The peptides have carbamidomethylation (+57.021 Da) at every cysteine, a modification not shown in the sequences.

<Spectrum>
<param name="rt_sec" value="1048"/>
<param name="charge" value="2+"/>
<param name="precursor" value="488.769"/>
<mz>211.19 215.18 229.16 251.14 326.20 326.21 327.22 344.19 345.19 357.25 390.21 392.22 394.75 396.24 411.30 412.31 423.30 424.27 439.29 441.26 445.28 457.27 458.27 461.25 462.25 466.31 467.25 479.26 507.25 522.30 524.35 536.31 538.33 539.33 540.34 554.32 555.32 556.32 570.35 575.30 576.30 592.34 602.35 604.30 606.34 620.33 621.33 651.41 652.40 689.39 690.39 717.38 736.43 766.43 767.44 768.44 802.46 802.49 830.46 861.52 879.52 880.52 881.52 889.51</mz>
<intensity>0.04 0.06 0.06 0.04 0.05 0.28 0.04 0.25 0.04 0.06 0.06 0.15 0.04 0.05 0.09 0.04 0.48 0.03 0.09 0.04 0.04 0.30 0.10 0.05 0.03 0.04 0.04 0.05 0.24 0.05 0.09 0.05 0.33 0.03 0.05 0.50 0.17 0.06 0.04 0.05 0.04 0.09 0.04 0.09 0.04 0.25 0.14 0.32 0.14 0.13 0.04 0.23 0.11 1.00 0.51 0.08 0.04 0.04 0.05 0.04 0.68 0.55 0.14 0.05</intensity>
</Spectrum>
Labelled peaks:
- b2, 211.19
- b3, 326.21
- a4, 411.30
- y3, 423.30
- y3 13C, 424.27
- b4, 439.29
- b5-18, 536.31
- y4, 538.33
- y4 13C, 539.33
- b5, 554.32
- b5 13C, 555.32
- y5, 651.41
- y5 13C, 652.40
- a6, 689.39
- b6, 717.38
- y6, 766.43
- y6 13C, 767.44
- a7, 802.49
- b7, 830.46
- y7-18, 861.52
- y7, 879.52
Top hit: PLDIDYLK
Confidence: 0.99
Modified residues: none
Molecular formula: C46H73N9O14
Calculated monoisotopic mass: 975.5277 Da
Order taken from the database: none

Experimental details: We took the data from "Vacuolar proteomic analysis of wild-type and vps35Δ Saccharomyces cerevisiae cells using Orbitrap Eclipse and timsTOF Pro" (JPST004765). In terms of species, the sample is from Saccharomyces cerevisiae. Sample details: strain: BY4741; material: isolated vacuoles; genotype: vps35 deletion; time: stationary phase. The protease used was trypsin. Fragment masses are of low resolution, good to about 0.5 m/z.